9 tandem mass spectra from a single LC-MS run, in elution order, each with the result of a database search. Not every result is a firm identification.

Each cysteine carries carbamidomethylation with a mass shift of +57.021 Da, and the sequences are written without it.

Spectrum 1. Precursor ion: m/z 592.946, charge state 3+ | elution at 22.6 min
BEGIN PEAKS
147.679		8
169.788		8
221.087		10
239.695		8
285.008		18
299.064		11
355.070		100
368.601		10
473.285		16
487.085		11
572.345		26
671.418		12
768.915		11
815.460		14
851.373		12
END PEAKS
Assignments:
| m/z | ion |
|---|---|
| 473.29 | y4 |
| 572.35 | y5 +V |
| 671.42 | y6 +V |
| 815.46 | y8 +GS |
Sequence: KEDDEEESGSVVLQGR
Estimated probability: 90%
Modifications: none
Protein match: Pre-mRNA-splicing factor RSE1 (RSE1, Q04693)
Neutral mass: 1775.816 Da

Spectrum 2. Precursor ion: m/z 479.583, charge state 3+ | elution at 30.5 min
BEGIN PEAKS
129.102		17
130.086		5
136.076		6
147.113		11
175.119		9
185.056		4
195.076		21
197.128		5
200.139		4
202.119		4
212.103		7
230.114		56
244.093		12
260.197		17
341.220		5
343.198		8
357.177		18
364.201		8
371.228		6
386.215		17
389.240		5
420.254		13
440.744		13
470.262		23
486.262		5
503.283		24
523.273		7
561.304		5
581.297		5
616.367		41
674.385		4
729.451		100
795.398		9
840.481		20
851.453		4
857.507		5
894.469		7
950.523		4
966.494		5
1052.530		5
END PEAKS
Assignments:
| m/z | ion |
|---|---|
| 175.12 | y1 +R |
| 795.40 | y6 |
| 894.47 | y7 +V |
| 1052.53 | y9 +SA |
| 136.08 | Y immonium |
Sequence: LDGVSAVDDVYKR
Estimated probability: 85%
Close rivals: QVDGEYKNLEIK with an M+1 precursor - 5%
Different peptides fit this precursor.
Modifications: none
Protein match: mRNA cleavage and polyadenylation factor CLP1 (CLP1, Q08685)
Neutral mass: 1435.727 Da
Likely also present: TQLLNEIK/2 at m/z 479.78, with y1 147.11, b2 230.11, y2 260.20, b3 343.20, y3 389.24, y4 503.28, y5 616.37, y6 729.45, y7 857.51

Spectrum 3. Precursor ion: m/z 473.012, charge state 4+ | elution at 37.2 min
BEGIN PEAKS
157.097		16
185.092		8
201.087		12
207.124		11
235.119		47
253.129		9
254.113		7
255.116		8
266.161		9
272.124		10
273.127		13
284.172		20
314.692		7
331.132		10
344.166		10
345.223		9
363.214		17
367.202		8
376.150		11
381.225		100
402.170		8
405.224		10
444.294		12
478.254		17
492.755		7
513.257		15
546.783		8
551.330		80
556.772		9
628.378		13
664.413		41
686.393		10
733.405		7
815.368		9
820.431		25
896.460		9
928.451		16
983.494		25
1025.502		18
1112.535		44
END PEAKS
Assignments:
| m/z | ion |
|---|---|
| 284.17 | y2 +HK |
| 381.23 | y3 +P |
| 551.33 | y5 +GL |
| 664.41 | y6 +L |
| 185.09 | b2 +SP |
| 820.43 | b8 |
| 983.49 | b9 +Y |
| 1112.54 | b10 +E |
| 556.77 | b10++ |
| 266.16 | y2-H2O |
| 363.21 | y3-H2O |
| 157.10 | a2 |
| 207.12 | int. PH-CO |
| 235.12 | int. PH |
| 405.22 | int. GLPH |
Sequence: SPILHNTGYEILGLPHK
Estimated probability: 99%
Modifications: none
Protein match: Pentafunctional AROM polypeptide (ARO1, P08566)
Neutral mass: 1888.019 Da

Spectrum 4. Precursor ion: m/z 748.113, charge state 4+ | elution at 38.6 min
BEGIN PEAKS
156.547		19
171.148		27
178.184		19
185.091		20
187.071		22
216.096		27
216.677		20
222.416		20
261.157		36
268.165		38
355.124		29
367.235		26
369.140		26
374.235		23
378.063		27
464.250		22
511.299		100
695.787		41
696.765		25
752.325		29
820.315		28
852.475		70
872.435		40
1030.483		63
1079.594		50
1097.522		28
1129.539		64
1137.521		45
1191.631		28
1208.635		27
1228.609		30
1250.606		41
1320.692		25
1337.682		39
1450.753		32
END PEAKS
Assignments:
| m/z | ion |
|---|---|
| 261.16 | y2 +NK |
| 374.24 | y3 +I |
| 511.30 | y4 +H |
| 852.48 | y7 +NNI |
| 1079.59 | y9 +NL |
| 1208.64 | y10 +E |
| 1337.68 | y11 +E |
| 1450.75 | y12 +L |
| 1191.63 | y10-NH3 |
| 369.14 | b3-NH3 |
| 820.32 | b7-NH3 |
Sequence: QEQAHNETADNTSLLEENLNNIHINK
Estimated probability: 90%
Modifications: none
Protein match: Stress response protein NST1 (NST1, P53935)
Neutral mass: 2988.423 Da

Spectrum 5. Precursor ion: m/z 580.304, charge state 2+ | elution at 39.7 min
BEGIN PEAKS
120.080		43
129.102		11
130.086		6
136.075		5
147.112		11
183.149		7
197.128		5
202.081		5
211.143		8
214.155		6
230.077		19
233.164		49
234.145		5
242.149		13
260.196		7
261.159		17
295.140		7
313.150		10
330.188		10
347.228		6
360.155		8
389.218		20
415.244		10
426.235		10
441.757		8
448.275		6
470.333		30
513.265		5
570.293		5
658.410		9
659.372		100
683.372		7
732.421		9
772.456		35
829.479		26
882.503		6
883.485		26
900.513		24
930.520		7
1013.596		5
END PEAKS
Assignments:
| m/z | ion |
|---|---|
| 147.11 | y1 +K |
| 260.20 | y2 +L |
| 470.33 | y4 +PI |
| 732.42 | y6 +FD |
| 829.48 | y7 +P |
| 415.24 | y7++ |
| 930.52 | y8 +T |
| 230.08 | b2 +ND |
| 129.10 | y1-H2O |
| 130.09 | y1-NH3 |
| 202.08 | a2 |
| 360.16 | int. PFD |
| 570.29 | int. PFDPI |
| 683.37 | int. PFDPIL |
| 120.08 | F immonium |
Sequence: NDTPFDPILK
Estimated probability: 99%
Modifications: none
Protein match: N-terminal acetyltransferase A complex subunit NAT1 (NAT1, P12945)
Neutral mass: 1158.593 Da

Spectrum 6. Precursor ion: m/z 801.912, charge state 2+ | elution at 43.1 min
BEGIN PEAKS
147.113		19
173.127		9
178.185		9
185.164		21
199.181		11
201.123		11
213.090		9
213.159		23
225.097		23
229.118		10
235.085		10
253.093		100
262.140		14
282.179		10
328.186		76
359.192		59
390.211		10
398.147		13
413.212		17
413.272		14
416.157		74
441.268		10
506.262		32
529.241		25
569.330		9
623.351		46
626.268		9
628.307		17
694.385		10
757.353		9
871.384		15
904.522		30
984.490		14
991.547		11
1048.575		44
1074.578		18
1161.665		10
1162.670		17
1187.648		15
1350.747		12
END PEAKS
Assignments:
| m/z | ion |
|---|---|
| 147.11 | y1 +K |
| 262.14 | y2 +D |
| 359.19 | y3 +P |
| 506.26 | y4 +F |
| 1074.58 | y10 |
| 1350.75 | y12 +YL |
| 253.09 | b2 +DH |
| 416.16 | b3 +Y |
| 529.24 | b4 +L |
| 628.31 | b5 +V |
| 757.35 | b6 +E |
| 871.38 | b8 +GG |
| 984.49 | b9 +L |
| 235.09 | b2-H2O |
| 398.15 | b3-H2O |
| 225.10 | a2 |
| 185.16 | int. LV-CO |
| 201.12 | int. VE-CO |
| 213.16 | int. LV |
| 229.12 | int. VE |
Sequence: DHYLVEGGLIFPDK
Estimated probability: 99%
Modifications: none
Protein match: Protein arginine N-methyltransferase 1 (HMT1, P38074)
Neutral mass: 1601.809 Da

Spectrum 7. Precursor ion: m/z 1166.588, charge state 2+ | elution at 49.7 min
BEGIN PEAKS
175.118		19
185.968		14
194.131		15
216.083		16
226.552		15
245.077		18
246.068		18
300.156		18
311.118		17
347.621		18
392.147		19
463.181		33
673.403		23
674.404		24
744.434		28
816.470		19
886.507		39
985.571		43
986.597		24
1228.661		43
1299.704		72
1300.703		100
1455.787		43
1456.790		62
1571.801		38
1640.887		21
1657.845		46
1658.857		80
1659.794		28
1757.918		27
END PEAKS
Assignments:
| m/z | ion |
|---|---|
| 175.12 | y1 +R |
| 673.40 | y6 |
| 744.43 | y7 +A |
| 886.51 | y9 +AA |
| 985.57 | y10 +V |
| 1228.66 | y12 +NE |
| 1299.70 | y13 +A |
| 1455.79 | y15 +GV |
| 1657.85 | y17 +SD |
| 300.16 | b3 +IAD |
| 1659.79 | b17 |
| 245.08 | int. DE |
| 392.15 | int. DEF |
| 463.18 | int. ADEF |
| 1300.70 | y13 isotope |
| 1456.79 | y15 isotope |
| 1658.86 | y17 isotope |
Sequence: IADEFVSDGVANEVAAAGINTIR
Estimated probability: 90%
Modifications: none
Protein match: Protein SDA1 (SDA1, P53313)
Neutral mass: 2331.161 Da

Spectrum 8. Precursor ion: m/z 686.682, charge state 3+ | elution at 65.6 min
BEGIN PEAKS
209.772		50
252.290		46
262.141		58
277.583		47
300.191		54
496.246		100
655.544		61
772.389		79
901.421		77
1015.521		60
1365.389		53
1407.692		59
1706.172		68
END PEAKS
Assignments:
| m/z | ion |
|---|---|
| 262.14 | y2 +DK |
| 496.25 | y4 +FS |
| 772.39 | y6 +YI |
| 901.42 | y7 +E |
| 300.19 | int. SLV |
Sequence: TSSLVEELGQIEYIFSDK
Estimated probability: 60%
Neutral mass: 2057.024 Da

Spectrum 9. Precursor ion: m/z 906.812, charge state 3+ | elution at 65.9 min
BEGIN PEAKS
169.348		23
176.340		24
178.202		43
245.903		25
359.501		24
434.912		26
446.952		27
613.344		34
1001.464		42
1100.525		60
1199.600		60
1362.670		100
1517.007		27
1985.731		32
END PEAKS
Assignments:
| m/z | ion |
|---|---|
| 613.34 | y5 |
| 1001.46 | y9 |
| 1100.53 | y10 +V |
| 1199.60 | y11 +V |
| 1362.67 | y12 +Y |
Sequence: QVGPSIVSTLFNIYVVASDDHISTR
Estimated probability: 60%
Neutral mass: 2717.414 Da

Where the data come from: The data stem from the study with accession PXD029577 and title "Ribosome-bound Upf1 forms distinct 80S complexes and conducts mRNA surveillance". Sample origin: Saccharomyces cerevisiae. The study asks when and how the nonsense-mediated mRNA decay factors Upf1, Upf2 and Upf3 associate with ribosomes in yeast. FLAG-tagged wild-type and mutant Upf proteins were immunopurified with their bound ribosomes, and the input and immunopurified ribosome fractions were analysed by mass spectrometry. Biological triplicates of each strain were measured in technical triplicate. Digestion was done with trypsin.